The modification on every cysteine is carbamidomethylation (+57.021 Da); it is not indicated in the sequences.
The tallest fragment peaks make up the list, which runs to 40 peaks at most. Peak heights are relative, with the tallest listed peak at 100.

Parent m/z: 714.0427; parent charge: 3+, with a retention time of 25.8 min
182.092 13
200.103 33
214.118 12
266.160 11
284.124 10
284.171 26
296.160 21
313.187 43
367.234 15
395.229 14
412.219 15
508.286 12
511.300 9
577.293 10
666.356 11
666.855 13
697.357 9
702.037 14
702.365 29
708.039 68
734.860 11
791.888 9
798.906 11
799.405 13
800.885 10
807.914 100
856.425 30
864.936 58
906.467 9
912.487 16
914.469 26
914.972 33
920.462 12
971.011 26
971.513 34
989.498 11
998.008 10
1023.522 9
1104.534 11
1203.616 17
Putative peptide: QALVNPADKYQSKADNLHK
Reliability: 99%
PTMs: none; Molecular formula: C93H150N28O30; Bonds covered: 10 of 18; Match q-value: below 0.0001; Organism: Chaetomium thermophilum; Measured neutral mass: 2139.106 Da; Residues the ladder does not order: Q1-A2, P6-D8, Y10-Q11, S12-K13, A14-D15, N16-L17, H18-K19
Identified fragments: {"y14++": 807.914, "prec-H2O+++": 708.039, "y15++": 864.936, "b3": 313.187, "y17++ isotope": 971.513, "y16++ isotope": 914.972, "b2": 200.103, "y15-NH3++": 856.425, "y16++": 914.469, "y2": 284.171, "y17++": 971.011, "b3-NH3": 296.160, "y10": 1203.616, "y8": 912.487, "PADK internal": 412.219, "b4-NH3": 395.229, "y14-NH3++": 799.405, "b2-H2O": 182.092, "y11++ isotope": 666.855, "VN internal": 214.118, "b17-NH3++": 920.462, "b5-H2O": 508.286, "y14-H2O++": 798.906, "y2-H2O": 266.160, "y11++": 666.356, "PAD internal": 284.124, "y18-NH3++": 998.008, "y9-NH3": 1023.522, "y6": 697.357, "y4": 511.300}

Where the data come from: The sample originates from Thermochaetoides thermophila. Sample conditions: material: purified mitochondrial complex I. The digesting enzyme was trypsin. Instrument and fragmentation method: Orbitrap Fusion Lumos, HCD.